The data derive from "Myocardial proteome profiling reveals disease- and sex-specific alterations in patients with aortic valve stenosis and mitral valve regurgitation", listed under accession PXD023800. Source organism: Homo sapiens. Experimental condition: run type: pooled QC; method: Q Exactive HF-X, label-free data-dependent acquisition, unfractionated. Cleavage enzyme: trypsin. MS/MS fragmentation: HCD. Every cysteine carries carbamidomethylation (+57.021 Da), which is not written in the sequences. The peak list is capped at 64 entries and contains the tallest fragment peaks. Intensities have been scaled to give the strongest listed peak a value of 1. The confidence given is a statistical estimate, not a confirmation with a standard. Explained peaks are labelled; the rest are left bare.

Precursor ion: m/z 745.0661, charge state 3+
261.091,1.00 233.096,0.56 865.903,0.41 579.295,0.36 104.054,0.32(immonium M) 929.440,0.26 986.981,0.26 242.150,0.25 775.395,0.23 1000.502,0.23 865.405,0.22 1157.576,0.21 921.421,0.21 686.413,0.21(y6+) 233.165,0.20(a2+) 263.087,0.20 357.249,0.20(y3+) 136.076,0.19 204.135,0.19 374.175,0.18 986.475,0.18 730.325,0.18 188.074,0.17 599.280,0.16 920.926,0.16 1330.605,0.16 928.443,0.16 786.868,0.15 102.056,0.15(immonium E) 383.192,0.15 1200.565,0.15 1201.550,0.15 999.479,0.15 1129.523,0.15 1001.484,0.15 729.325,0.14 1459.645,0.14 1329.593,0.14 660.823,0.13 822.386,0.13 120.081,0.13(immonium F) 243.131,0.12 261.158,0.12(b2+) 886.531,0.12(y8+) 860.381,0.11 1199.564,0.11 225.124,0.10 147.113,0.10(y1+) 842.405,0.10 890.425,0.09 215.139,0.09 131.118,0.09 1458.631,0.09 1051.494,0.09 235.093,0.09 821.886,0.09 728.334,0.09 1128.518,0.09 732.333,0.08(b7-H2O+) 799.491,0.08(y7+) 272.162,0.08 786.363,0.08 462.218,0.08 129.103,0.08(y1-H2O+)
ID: IFPSAM[Oxidation]SIEQINSLTVEPLK
Est. probability: 90%
Next best: none close
Formula: C100H165N23O32S
Backbone bonds with an ion: 6 of 19
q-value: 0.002
Order taken from the database: I1-F2, P3-N12, T15-E17, P18-L19
Likely interfering peptide: MELQSALEEAEASLEHEEGK (3+, m/z 744.01): 204.14 (y2+), 261.09 (b2+), 374.18 (b3+), 462.22 (y4+), 599.28 (y5+), 928.44 (y8+), 999.48 (y9+), 1128.52 (y10+)